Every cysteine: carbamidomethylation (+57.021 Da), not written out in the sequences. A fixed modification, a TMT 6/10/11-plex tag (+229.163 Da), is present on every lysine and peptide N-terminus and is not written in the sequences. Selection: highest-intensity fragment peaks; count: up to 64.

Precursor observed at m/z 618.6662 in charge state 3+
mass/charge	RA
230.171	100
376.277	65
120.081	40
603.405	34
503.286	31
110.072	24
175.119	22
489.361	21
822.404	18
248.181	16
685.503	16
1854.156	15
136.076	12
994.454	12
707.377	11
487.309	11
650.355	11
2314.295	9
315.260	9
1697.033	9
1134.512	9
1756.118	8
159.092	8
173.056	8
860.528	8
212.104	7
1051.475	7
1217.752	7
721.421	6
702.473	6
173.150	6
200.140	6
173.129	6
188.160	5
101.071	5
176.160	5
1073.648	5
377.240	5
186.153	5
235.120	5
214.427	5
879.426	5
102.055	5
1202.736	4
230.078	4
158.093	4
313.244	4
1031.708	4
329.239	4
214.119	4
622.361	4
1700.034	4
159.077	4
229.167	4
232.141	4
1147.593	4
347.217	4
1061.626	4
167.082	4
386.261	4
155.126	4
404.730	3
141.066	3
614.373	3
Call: ICFGDGDGTVNLK [99%]
Modifications: only the fixed ones | Mass error: +0.5 ppm | Taxon: Homo sapiens | Residues whose order the peaks leave open: I1-C2
Assignments:
m/z 230.17: intact tag
m/z 376.28: y1+
m/z 120.08: imm. F
m/z 603.41: y3+
m/z 503.29: b2+
m/z 489.36: y2+
m/z 822.40: b5+
m/z 994.45: b7+
m/z 707.38: b4+
m/z 650.36: b3+
m/z 315.26: a1+
m/z 1134.51: b9-H2O+
m/z 173.06: GD internal
m/z 1051.48: b8+
m/z 702.47: y4+
m/z 879.43: b6+
m/z 230.08: GDG internal
m/z 214.12: VN internal
m/z 622.36: a3+
m/z 159.08: GT internal
m/z 141.07: GT-H2O internal

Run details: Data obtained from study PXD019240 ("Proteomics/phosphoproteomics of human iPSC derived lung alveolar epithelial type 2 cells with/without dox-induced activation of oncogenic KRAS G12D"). The sample analysed here came from Homo sapiens. The proteins had been digested by trypsin. Mass spectrometer used: Q Exactive HF-X. Fragments with a clear isotope pattern were recalculated as singly charged ions.